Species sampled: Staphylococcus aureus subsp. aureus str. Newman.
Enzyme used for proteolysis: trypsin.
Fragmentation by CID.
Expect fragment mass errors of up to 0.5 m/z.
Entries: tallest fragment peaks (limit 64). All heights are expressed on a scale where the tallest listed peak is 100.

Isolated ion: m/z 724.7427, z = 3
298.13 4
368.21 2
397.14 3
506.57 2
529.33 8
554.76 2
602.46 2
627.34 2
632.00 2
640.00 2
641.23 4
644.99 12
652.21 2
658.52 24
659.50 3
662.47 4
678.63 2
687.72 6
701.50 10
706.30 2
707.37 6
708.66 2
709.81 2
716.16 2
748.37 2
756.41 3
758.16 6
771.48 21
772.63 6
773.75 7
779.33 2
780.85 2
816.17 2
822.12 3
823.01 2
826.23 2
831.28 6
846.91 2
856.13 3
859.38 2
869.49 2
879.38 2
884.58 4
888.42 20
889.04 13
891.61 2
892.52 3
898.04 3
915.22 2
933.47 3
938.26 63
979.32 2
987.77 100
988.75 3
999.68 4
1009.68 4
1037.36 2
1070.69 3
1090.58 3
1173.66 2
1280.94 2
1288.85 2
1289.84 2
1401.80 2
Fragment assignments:
b3: 298.13
b4: 397.14
y4: 529.33
b12(2+): 644.99
y5: 658.52
y5 13C: 659.50
b13(2+): 701.50
b7: 756.41
b14(2+): 758.16
y6: 771.48
y6 13C: 772.63
y13(2+): 773.75
y14(2+): 831.28
y7: 884.58
y15(2+): 888.42
b8: 892.52
y16(2+): 938.26
y17(2+): 987.77
y8: 999.68
b18(2+): 1009.68
y9: 1070.69
b11: 1173.66
y11: 1280.94
b13: 1401.80
Sequences that fit:
1. VVVVDDEK[Label:13C(6)15N(2)]PIADILEFNLK[Label:13C(6)15N(2)] (very high)
Modified residues: a heavy SILAC label on K8 and a heavy SILAC label on K19
Chemical formula: C87[13C]12H162N18[15N]4O31
Precursor neutral mass: 2171.206 Da
Order not fixed by the main ion series: P9-I10, F16-L18